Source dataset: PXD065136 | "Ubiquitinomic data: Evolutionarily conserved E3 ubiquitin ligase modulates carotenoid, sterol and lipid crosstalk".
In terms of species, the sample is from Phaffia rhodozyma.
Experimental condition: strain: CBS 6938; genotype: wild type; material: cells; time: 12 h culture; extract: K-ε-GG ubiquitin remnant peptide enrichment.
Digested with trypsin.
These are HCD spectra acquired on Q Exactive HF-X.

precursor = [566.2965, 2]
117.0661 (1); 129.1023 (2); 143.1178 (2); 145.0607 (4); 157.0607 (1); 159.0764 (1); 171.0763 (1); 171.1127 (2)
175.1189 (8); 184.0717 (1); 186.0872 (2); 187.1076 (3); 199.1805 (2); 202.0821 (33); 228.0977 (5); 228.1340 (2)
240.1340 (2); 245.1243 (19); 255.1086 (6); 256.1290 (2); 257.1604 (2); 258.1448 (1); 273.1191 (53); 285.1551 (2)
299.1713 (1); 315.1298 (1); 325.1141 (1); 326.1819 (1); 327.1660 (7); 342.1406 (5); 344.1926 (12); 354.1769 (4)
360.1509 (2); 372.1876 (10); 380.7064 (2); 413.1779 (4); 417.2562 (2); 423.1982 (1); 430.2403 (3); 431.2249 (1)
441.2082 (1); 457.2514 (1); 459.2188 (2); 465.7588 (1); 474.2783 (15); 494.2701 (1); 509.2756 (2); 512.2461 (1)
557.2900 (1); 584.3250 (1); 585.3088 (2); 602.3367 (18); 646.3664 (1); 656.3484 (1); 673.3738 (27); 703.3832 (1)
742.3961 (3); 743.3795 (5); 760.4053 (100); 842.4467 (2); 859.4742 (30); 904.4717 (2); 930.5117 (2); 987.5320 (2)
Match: SGGAVSAQGK[+114.0429]R (0.99)
Mods: a diglycine remnant of ubiquitin on K10; Mass error: -0.7 ppm; Matched intensity: 89%; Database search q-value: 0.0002; From protein: riboflavin kinase (A0A0F7SJA8); Organism: Phaffia rhodozyma; Measured neutral mass: 1130.578 Da; Order not shown by the fragments: S1-G2
What each peak is: a2 at 117.07, int(AV-CO) at 143.12, b2 at 145.06, int(SA) at 159.08, int(AV) at 171.11, y1 at 175.12, b3-H2O at 184.07, int(QG) at 186.09, int(VS) at 187.11, b3 at 202.08, int(GAV) at 228.13, int(AVS-H2O) at 240.13, a4 at 245.12, b4-H2O at 255.11, int(AVS) at 258.14, b4 at 273.12, int(GGAV) at 285.16, a5 at 344.19, b5-H2O at 354.18, b5 at 372.19, y6++ at 380.71, y2 at 417.26, y7++ at 430.24, a6 at 431.22, b6-H2O at 441.21, y3-NH3 at 457.25, b6 at 459.22, y8++ at 465.76, y3 at 474.28, y9++ at 494.27, b7-H2O at 512.25, precursor-H2O++ at 557.29, y4-H2O at 584.33, y4-NH3 at 585.31, y4 at 602.34, y5-NH3 at 656.35, y5 at 673.37, y6-H2O at 742.40, y6-NH3 at 743.38, y6 at 760.41, y7-NH3 at 842.45, y7 at 859.47, y8 at 930.51, y9 at 987.53